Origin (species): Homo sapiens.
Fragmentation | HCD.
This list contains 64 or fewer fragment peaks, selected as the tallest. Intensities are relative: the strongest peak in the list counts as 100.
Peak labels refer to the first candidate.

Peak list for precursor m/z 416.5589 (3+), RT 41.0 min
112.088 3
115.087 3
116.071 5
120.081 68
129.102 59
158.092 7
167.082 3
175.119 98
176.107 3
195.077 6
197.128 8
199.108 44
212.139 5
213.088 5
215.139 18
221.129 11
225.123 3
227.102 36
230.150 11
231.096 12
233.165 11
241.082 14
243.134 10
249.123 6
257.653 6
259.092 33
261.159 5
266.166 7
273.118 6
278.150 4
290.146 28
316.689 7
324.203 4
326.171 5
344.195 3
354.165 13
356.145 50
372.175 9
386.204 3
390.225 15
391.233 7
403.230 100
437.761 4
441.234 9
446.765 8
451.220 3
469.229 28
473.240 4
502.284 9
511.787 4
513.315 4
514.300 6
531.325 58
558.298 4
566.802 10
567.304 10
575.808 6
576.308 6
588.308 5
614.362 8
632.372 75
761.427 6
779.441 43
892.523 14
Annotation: 175.119 -> y1 +R | 290.146 -> y2 +D | 403.230 -> y3 +L | 531.325 -> y4 +K | 266.166 -> y4²⁺ | 632.372 -> y5 +T | 316.689 -> y5²⁺ | 779.441 -> y6 +F | 390.225 -> y6²⁺ | 892.523 -> y7 +L | 446.765 -> y7²⁺ | 575.808 -> y9²⁺ +EE | 227.102 -> b2 +PE | 356.145 -> b3 +E | 469.229 -> b4 +L | 158.092 -> y1-NH3 | 273.118 -> y2-NH3 | 386.204 -> y3-NH3 | 513.315 -> y4-H2O | 514.300 -> y4-NH3 | 257.653 -> y4-NH3²⁺ | 614.362 -> y5-H2O | 761.427 -> y6-H2O | 437.761 -> y7-H2O²⁺ | 502.284 -> y8-H2O²⁺ | 566.802 -> y9-H2O²⁺ | 451.220 -> b4-H2O | 199.108 -> a2 | 441.234 -> a4 | 212.139 -> int(TK-H2O) | 215.139 -> int(EL-CO) | 221.129 -> int(FT-CO) | 225.123 -> int(EL-H2O) | 230.150 -> int(TK) | 231.096 -> int(EE-CO) | 233.165 -> int(LF-CO) | 241.082 -> int(EE-H2O) | 243.134 -> int(EL) | 249.123 -> int(FT) | 259.092 -> int(EE) | 261.159 -> int(LF) | 354.165 -> int(EEL-H2O) | 372.175 -> int(EEL) | 112.088 -> immonium R-NH3 | 120.081 -> immonium F | 567.304 -> y9-H2O²⁺+i | 576.308 -> y9²⁺+i
Possible peptides: {"PEELFTKLDR": 0.99}
Mods: none
Formula: C56H90N14O18
Explained intensity: 88%
From protein: Serine/threonine-protein kinase 25 (STK25, O00506)
Species: Homo sapiens
Observed mass: 1246.655 Da